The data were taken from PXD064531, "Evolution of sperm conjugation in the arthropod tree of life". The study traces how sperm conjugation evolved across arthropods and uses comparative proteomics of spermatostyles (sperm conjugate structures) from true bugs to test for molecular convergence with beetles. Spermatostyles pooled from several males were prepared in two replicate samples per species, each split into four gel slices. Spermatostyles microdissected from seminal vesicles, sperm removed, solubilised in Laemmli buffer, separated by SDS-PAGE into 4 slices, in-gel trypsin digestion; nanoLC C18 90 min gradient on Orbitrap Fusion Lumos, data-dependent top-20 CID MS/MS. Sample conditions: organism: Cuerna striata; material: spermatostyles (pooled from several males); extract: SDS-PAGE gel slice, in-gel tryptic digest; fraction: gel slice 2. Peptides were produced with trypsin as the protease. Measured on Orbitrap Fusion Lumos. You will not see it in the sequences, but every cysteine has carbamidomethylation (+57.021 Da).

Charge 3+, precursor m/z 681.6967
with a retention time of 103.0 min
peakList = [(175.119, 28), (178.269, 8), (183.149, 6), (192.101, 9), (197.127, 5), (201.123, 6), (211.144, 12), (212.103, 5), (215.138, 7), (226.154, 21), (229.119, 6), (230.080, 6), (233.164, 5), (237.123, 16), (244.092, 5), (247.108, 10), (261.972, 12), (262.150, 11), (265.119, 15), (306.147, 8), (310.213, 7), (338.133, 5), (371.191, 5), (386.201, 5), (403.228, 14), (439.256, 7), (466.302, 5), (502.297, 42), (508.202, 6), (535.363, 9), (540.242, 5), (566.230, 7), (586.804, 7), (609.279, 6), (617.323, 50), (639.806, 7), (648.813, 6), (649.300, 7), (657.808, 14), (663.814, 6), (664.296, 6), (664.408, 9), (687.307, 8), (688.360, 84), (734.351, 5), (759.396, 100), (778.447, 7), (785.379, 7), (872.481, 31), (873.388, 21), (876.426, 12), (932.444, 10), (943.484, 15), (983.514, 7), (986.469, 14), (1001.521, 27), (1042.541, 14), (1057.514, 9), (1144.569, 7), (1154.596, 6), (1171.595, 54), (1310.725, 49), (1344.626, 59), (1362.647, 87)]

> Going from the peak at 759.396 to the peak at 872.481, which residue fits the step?
The peaks are 113.085 apart, matching leucine or isoleucine (L/I) with residue mass 113.084.

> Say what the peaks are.
y1 at 175.119 | internal PL-CO at 183.149 | internal VE-CO at 201.123 | internal PL at 211.144 | internal NP at 212.103 | internal PK at 226.154 | internal VE at 229.119 | a2 at 237.123 | internal EN at 244.092 | b2-H2O at 247.108 | b2 at 265.119 | internal PLV at 310.213 | internal LAAD at 371.191 | y3-NH3 at 386.201 | y3 at 403.228 | internal PLVE at 439.256 | y4 at 502.297 | b4 at 508.202 | y5 at 617.323 | y6 at 688.360 | y7 at 759.396 | y8 at 872.481 | b8 at 943.484 | y9-H2O at 983.514 | y9 at 1001.521 | b10 at 1171.595 | y12 at 1310.725

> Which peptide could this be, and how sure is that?
YTENPKPLVELAADVLDR
Confidence: 0.99

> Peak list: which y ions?
y1, y3, y4, y5, y6, y7, y8, y9 and y12.